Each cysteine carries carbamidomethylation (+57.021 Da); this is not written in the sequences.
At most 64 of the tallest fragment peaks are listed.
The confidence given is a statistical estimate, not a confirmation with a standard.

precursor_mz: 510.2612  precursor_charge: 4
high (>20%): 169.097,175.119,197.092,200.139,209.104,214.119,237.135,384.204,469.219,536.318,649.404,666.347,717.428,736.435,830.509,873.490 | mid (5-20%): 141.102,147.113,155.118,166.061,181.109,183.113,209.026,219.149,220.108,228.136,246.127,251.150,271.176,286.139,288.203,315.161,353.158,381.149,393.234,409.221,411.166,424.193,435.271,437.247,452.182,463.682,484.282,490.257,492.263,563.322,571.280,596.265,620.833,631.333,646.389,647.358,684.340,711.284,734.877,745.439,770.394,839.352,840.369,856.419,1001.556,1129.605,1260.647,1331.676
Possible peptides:
* VNIGDAHAMQQHSITFIR | firm
Modified residues: none; Molecular formula: C88H140N28O26S; Error: -2.8 ppm; Share of listed intensity explained: 56%; Bonds covered: 15 of 17; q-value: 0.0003; Neutral mass: 2037.016 Da
Interpreted peaks:
| m/z | ion |
|---|---|
| 175.119 | y(1) |
| 288.203 | y(2) |
| 435.271 | y(3) |
| 536.318 | y(4) |
| 649.404 | y(5) |
| 736.435 | y(6) |
| 873.490 | y(7) |
| 437.247 | y(7)^2+ |
| 1001.556 | y(8) |
| 1129.605 | y(9) |
| 1260.647 | y(10) |
| 1331.676 | y(11) |
| 666.347 | y(11)^2+ |
| 734.877 | y(12)^2+ |
| 490.257 | y(12)^3+ |
| 770.394 | y(13)^2+ |
| 856.419 | y(15)^2+ |
| 571.280 | y(15)^3+ |
| 214.119 | b(2) |
| 271.176 | y(2)-17 |
| 197.092 | b(2)-17 |
| 181.109 | AH-28 internal |
| 200.139 | NI-28 internal |
| 209.104 | AH internal |
| 228.136 | NI internal |
| 286.139 | IGD internal |
| 353.158 | QHS internal |
| 381.149 | GDAH internal |
Another precursor seems to contribute: VHFVSNIDGTHLAETLKR (4+, m/z 510.03): b(2) 237.135, b(3) 384.204, y(5) 646.389, y(6) 717.428, y(7) 830.509

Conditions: Origin (species): Trichuris suis. Proteolysis was carried out with trypsin. Tandem mass spectra were obtained on Q Exactive.